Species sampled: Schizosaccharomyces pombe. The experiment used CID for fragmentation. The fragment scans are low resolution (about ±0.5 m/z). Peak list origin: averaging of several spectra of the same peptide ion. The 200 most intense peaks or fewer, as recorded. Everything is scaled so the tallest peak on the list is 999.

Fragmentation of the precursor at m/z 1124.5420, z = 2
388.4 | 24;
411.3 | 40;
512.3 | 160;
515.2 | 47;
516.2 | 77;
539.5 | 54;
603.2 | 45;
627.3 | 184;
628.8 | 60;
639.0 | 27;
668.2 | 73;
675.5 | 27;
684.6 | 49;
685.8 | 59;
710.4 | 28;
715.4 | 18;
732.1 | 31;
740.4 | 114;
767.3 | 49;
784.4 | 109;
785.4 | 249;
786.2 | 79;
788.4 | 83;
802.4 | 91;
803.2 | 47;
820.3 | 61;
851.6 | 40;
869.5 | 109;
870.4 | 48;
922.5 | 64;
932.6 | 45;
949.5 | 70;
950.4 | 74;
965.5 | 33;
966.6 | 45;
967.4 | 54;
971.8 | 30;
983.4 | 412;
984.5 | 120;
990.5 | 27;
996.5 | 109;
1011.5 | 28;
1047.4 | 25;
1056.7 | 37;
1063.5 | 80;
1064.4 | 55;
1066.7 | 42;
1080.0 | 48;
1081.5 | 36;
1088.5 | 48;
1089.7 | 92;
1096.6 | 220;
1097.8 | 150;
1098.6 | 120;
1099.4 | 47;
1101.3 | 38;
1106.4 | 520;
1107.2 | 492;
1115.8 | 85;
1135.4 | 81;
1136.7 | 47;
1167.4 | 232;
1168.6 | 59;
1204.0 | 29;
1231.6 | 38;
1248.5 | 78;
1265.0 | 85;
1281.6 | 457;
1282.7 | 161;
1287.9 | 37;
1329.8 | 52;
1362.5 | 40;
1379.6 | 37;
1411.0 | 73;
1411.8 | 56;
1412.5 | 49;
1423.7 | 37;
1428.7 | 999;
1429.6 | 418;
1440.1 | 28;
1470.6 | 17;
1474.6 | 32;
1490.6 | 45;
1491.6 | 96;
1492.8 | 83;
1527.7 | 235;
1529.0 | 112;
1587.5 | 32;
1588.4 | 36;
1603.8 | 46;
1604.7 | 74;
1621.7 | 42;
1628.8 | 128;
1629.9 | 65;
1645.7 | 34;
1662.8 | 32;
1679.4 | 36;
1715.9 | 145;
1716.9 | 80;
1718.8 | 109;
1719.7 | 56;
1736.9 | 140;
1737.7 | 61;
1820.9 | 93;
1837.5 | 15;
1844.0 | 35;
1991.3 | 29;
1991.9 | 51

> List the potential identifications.
  QEFQSTVFNALNELDTYTK: very high

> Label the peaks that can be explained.
y3+ 411.3
y4+ 512.3
b4-H2O+ 515.2
b4-NH3+ 516.2
b5-NH3+ 603.2
y5+ 627.3
y6+ 740.4
b7-H2O+ 802.4
b7+ 820.3
y7+ 869.5
y7+ isotope 870.4
y16++ 922.5
b8-H2O+ 949.5
b8-NH3+ 950.4
y8-H2O+ 965.5
b8+ 967.4
y8+ 983.4
y8+ isotope 984.5
b9-H2O+ 1063.5
b9+ 1081.5
y9+ 1096.6
prec-H2O++ 1115.8
y10+ 1167.4
y10+ isotope 1168.6
b11-NH3+ 1248.5
y11+ 1281.6
y11+ isotope 1282.7
b12+ 1379.6
y12+ 1428.7
y12+ isotope 1429.6
b13-H2O+ 1490.6
b13-NH3+ 1491.6
y13+ 1527.7
b14-H2O+ 1603.8
b14-NH3+ 1604.7
b14+ 1621.7
y14+ 1628.8
y14+ isotope 1629.9
y15+ 1715.9
y15+ isotope 1716.9
b15-H2O+ 1718.8
b15+ 1736.9
b16-NH3+ 1820.9
y16+ 1844.0

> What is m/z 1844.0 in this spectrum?
The m/z 1844.0 peak is y16+, meaning the last 16 residues (QSTVFNALNELDTYTK), charge 1+.

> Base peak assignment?
The peak at m/z 1428.7 is y12+: the last 12 residues (FNALNELDTYTK), charge 1+.

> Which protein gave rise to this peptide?
Uncharacterized protein C4B3.18 (SPCC4B3.18, Q9USK7), residues 122 to 140.